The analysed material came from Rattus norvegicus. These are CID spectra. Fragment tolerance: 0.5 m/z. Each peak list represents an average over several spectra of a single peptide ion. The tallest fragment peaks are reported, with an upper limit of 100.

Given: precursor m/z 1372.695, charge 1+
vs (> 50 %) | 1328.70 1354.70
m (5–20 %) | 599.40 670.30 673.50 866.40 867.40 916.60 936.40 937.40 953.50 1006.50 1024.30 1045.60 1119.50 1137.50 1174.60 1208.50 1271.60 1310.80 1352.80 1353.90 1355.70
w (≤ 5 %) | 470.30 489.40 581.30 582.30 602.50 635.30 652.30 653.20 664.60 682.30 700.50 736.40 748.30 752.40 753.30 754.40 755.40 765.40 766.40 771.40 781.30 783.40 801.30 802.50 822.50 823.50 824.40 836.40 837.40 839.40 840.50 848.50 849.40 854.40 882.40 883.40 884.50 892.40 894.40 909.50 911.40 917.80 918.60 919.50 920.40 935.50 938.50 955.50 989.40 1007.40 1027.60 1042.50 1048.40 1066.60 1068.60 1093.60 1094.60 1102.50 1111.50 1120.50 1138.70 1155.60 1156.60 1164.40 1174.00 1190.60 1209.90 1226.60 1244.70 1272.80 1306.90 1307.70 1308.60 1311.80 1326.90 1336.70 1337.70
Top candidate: TPEENEAIASIAK
Confidence in the match: 0.99
Modified residues: none
Chemical formula: C58H97N15O23
Protein's organism: Rattus norvegicus
Identified fragments: b9-H2O (937.40) | b9-H2O iso1 (938.50) | y10 (1045.60) | b11-H2O (1137.50) | b11-H2O iso1 (1138.70) | y11 (1174.60) | prec-H2O (1354.70)